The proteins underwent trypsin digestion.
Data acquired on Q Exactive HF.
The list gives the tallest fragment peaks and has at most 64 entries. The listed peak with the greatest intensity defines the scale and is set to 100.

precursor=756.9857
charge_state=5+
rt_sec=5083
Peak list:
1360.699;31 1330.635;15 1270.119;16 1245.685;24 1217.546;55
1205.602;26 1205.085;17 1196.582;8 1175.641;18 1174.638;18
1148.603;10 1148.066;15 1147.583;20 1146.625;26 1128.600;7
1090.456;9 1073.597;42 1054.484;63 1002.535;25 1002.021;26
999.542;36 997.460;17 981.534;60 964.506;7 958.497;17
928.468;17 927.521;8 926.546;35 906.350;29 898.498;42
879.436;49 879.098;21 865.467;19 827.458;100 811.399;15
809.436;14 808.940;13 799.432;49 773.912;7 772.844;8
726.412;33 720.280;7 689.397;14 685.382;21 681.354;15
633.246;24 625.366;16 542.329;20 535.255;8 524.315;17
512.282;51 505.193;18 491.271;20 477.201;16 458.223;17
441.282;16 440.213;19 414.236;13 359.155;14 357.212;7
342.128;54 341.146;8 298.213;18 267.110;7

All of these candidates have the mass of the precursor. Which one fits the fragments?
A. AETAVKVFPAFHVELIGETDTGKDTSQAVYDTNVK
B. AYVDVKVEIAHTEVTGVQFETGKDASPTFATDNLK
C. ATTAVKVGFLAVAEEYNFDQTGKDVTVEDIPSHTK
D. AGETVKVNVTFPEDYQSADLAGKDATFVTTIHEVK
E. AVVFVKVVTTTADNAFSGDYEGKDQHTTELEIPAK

Answer: D, AGETVKVNVTFPEDYQSADLAGKDATFVTTIHEVK.

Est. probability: 0.99
Fragment ions: internal HE (267.110) | b4-H2O (341.146) | internal PED (342.128) | y3-H2O (357.212) | b4 (359.155) | y7++ (414.236) | b5-H2O (440.213) | internal VKVN (441.282) | b5 (458.223) | b10-H2O++ (491.271) | internal PEDY (505.193) | y4 (512.282) | y5 (625.366) | internal PEDYQ (633.246) | b7 (685.382) | internal PEDYQS (720.280) | y6 (726.412) | b8 (799.432) | y15++ (808.940) | y7-H2O (809.436) | y7 (827.458) | y16++ (865.467) | y24+++ (879.098) | y24+++ isotope (879.436) | b9 (898.498) | y18++ (958.497) | b10-H2O (981.534) | b10 (999.542) | y19++ (1002.021) | y9 (1073.597) | b11-H2O (1128.600) | b11 (1146.625) | y21++ (1147.583) | y10 (1174.638) | y10 isotope (1175.641) | y22-NH3++ (1196.582) | y22++ (1205.085) | y11 (1245.685) | y12 (1360.699)
Likely also present: LALYGADYLMQEK/2 at m/z 757.88, with b3 (298.213) | y4 (535.255) | y6 (811.399) | y8 (997.460) | y9 (1054.484) | y10 (1217.546) | y11 (1330.635)